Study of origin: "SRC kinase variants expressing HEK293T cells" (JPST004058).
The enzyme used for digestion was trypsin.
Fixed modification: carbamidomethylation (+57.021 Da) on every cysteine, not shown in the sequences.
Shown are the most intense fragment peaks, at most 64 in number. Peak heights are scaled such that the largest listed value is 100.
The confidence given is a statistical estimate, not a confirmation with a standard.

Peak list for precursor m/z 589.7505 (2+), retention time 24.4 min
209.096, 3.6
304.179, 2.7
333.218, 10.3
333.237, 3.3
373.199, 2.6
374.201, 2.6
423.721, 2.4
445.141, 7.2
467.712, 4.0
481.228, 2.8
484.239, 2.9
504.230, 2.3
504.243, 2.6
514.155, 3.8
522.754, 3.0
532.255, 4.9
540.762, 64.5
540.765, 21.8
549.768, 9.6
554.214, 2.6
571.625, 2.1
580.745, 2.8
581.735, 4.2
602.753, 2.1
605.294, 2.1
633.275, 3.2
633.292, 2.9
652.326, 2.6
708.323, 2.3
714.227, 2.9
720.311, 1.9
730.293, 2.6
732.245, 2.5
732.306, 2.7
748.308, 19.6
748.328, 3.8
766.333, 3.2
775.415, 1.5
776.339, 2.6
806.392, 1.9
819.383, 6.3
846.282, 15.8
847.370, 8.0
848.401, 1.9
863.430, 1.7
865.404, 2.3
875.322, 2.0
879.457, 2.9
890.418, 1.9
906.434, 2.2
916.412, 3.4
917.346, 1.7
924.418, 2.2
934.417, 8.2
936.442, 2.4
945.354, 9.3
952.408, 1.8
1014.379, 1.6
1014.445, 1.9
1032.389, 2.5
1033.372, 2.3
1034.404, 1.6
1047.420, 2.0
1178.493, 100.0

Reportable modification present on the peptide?
Yes; phosphorylation on S3.

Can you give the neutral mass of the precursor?
1177.486 Da, from (m/z − 1.00728) × 2.

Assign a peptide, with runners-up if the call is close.
RFS[Phospho]MEDVSK (confident, 99%)

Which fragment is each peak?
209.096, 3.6 ?
304.179, 2.7 b2
333.218, 10.3 y3
333.237, 3.3 ?
373.199, 2.6 b3-H3PO4
374.201, 2.6 ?
423.721, 2.4 ?
445.141, 7.2 ?
467.712, 4.0 b8-H3PO4 2+
481.228, 2.8 ?
484.239, 2.9 ?
504.230, 2.3 ?
504.243, 2.6 b4-H3PO4
514.155, 3.8 ?
522.754, 3.0 ?
532.255, 4.9 ?
540.762, 64.5 p-H3PO4 2+
540.765, 21.8 ?
549.768, 9.6 ?
554.214, 2.6 ?
571.625, 2.1 ?
580.745, 2.8 p-H2O 2+
581.735, 4.2 ?
602.753, 2.1 ?
605.294, 2.1 ?
633.275, 3.2 b5-H3PO4
633.292, 2.9 ?
652.326, 2.6 ?
708.323, 2.3 y6
714.227, 2.9 b5-NH3
720.311, 1.9 ?
730.293, 2.6 ?
732.245, 2.5 ?
732.306, 2.7 ?
748.308, 19.6 b6-H3PO4
748.328, 3.8 ?
766.333, 3.2 ?
775.415, 1.5 ?
776.339, 2.6 ?
806.392, 1.9 ?
819.383, 6.3 ?
846.282, 15.8 b6
847.370, 8.0 b7-H3PO4
848.401, 1.9 ?
863.430, 1.7 ?
865.404, 2.3 ?
875.322, 2.0 y7
879.457, 2.9 ?
890.418, 1.9 ?
906.434, 2.2 ?
916.412, 3.4 ?
917.346, 1.7 ?
924.418, 2.2 y8-H3PO4
934.417, 8.2 b8-H3PO4
936.442, 2.4 ?
945.354, 9.3 b7
952.408, 1.8 ?
1014.379, 1.6 b8-H2O
1014.445, 1.9 ?
1032.389, 2.5 b8
1033.372, 2.3 ?
1034.404, 1.6 ?
1047.420, 2.0 ?
1178.493, 100.0 p

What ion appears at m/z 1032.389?
Peak m/z 1032.389 -> b8: the first 8 residues (RFSMEDVS), charge 1+.

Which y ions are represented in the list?
y3, y6 and y7.